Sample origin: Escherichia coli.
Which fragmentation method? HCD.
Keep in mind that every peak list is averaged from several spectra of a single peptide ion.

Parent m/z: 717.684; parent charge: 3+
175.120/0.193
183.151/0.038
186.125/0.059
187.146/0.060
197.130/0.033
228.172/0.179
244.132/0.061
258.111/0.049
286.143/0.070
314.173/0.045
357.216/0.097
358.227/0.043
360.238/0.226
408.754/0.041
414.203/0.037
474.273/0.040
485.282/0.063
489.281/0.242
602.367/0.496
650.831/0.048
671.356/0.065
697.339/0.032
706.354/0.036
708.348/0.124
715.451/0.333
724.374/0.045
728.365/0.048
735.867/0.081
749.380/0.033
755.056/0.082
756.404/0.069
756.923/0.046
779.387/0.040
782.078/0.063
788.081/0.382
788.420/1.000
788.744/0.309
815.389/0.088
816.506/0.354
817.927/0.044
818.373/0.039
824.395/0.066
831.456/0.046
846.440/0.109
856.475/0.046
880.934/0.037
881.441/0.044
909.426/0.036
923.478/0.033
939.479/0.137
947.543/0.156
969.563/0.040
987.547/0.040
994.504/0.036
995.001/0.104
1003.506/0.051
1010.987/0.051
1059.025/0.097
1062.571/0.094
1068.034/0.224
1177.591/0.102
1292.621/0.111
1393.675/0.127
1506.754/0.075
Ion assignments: y1 at 175.12; y3 at 360.24; y4 at 489.28; y5 at 602.37; y6 at 715.45; y6^2+ at 358.23; y7 at 816.51; y7^2+ at 408.75; y8 at 947.54; y8^2+ at 474.27; y9 at 1062.57; y10 at 1177.59; y11 at 1292.62; y12 at 1393.68; y12^2+ at 697.34; y13 at 1506.75; y14^2+ at 817.93; y15^2+ at 846.44; b2 at 258.11
Leading candidate: EQW(+15.99)GKLTDDDMTIIEGKR, probability 99%
Chemical formula: C91H147N25O33S
Matched intensity: 39%
Protein's organism: Escherichia coli